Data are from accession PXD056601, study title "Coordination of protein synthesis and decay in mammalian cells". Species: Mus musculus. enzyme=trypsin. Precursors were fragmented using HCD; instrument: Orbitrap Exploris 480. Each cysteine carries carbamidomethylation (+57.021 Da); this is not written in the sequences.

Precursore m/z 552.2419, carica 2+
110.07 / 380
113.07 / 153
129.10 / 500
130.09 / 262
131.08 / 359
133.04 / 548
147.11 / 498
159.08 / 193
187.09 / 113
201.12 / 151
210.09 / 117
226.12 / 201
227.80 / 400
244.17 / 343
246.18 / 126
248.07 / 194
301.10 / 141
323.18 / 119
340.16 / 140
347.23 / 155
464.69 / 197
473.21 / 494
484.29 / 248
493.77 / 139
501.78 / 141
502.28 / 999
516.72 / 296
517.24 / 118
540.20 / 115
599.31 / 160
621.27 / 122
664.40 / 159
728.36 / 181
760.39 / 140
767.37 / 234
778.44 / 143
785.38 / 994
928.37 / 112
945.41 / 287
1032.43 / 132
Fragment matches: 147.11 [y1 +K] | 246.18 [y2 +V] | 347.23 [y3 +T] | 484.29 [y4 +H] | 599.31 [y5 +D] | 728.36 [y6 +E] | 785.38 [y7 +G] | 945.41 [y8 +C] | 473.21 [y8^2+] | 1032.43 [y9 +S] | 516.72 [y9^2+] | 159.08 [b2 +AS] | 129.10 [y1-H2O] | 130.09 [y1-NH3] | 767.37 [y7-H2O] | 928.37 [y8-NH3] | 464.69 [y8-NH3^2+] | 301.10 [b3-H2O] | 131.08 [a2] | 201.12 [TV internal] | 248.07 [SC internal] | 110.07 [imm(H)] | 133.04 [imm(C(cam))]
Best match: ASCGEDHTVK, probability 0.99
Modifications: only the fixed ones
Calculated monoisotopic mass: 1102.4713 Da
Mass error: -1.9 ppm
Cleavages seen: 9 of 9
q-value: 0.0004
Species: Mus musculus
Measured neutral mass: 1102.469 Da
Order not shown by the fragments: none